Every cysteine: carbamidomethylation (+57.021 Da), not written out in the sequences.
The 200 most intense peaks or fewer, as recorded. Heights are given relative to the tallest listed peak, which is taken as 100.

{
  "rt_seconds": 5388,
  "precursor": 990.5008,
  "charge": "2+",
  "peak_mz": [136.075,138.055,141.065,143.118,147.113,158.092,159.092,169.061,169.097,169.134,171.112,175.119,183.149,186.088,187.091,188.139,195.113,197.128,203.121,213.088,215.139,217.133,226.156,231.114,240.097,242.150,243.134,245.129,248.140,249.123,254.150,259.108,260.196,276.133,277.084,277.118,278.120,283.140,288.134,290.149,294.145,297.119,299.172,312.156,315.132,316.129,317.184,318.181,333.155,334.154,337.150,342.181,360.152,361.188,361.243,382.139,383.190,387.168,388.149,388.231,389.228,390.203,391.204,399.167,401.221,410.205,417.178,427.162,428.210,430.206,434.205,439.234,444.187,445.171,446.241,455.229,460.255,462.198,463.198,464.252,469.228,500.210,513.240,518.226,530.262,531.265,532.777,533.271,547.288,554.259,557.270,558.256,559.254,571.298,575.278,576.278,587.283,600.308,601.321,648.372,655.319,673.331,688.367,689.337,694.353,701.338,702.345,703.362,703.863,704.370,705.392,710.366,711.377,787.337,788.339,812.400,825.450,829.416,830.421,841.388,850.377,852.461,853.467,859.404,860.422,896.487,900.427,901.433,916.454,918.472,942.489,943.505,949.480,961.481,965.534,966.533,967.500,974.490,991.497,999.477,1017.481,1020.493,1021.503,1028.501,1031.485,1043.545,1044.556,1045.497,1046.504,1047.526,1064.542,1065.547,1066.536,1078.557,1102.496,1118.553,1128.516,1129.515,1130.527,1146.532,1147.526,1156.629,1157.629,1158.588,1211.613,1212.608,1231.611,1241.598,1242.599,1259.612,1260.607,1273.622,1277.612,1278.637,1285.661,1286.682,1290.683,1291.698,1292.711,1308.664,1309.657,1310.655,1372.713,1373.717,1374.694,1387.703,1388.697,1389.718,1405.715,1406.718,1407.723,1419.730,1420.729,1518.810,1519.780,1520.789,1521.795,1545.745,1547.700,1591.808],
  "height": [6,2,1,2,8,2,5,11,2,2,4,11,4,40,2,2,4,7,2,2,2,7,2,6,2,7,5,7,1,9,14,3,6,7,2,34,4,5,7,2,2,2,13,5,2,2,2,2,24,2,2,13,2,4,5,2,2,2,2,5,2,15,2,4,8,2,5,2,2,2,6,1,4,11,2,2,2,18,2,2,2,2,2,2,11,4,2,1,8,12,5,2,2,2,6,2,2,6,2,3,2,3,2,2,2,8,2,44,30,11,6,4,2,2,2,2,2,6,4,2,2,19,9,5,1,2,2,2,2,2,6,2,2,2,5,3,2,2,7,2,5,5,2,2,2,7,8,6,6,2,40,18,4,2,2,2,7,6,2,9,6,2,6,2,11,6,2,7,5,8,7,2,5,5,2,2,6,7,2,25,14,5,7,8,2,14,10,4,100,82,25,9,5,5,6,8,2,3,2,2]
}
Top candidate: GQFEIPPFPDFGTWTIK
Posterior probability: 50%
Lower-ranked matches: GQFELPPFPDFGTWTIK (confidence 50%)
Observed mass: 1978.987 Da
Fragment annotation, assuming the first:
1405.72: y12
1406.72: y12 isotope
703.36: y12^2
186.09: b2
1064.54: y9
277.12: internal FE
703.86: y12^2 isotope
1308.66: y11
1407.72: y12 2nd isotope
333.16: b3
852.46: y7
1065.55: y9 isotope
462.20: b4
390.20: internal FEI
1387.70: y12-H2O
1309.66: y11 isotope
342.18: internal PPF
554.26: internal PPFPD
169.06: b2-NH3
704.37: y12^2 2nd isotope
445.17: b4-NH3
1211.61: y10
1388.70: y12-H2O isotope
853.47: y7 isotope
249.12: internal FE-CO
547.29: a5
147.11: y1
401.22: internal WTI
217.13: internal PF-CO
276.13: internal QF
245.13: internal PF
197.13: internal TI-H2O
288.13: internal TW
705.39: y6
575.28: b5
434.21: a4
1212.61: y10 isotope
260.20: y2
1518.81: y13
361.24: y3
1310.66: y11 2nd isotope
417.18: internal PDFG
243.13: internal EI
557.27: b5-H2O
159.09: imm(W)
195.11: internal PP
278.12: internal FE isotope
444.19: b4-H2O
259.11: internal FE-H2O
648.37: y5
213.09: internal PD
316.13: b3-NH3
694.35: y12-H2O^2
158.09: a2
360.15: internal FPD
532.78: y9^2
558.26: b5-NH3
916.45: b8
463.20: b4 isotope
215.14: internal TI
391.20: internal FEI isotope
688.37: y6-NH3
576.28: b5 isotope
518.23: internal PDFGT
949.48: y8-H2O
187.09: b2 isotope
439.23: internal PPFP
248.14: internal QF-CO

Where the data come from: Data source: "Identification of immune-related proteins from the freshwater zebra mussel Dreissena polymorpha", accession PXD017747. The sample is from Dreissena polymorpha. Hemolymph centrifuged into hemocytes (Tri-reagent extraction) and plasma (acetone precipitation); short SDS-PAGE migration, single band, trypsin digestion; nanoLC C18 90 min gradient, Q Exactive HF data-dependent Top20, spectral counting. Digested with trypsin. Instrument for these spectra: Q Exactive HF.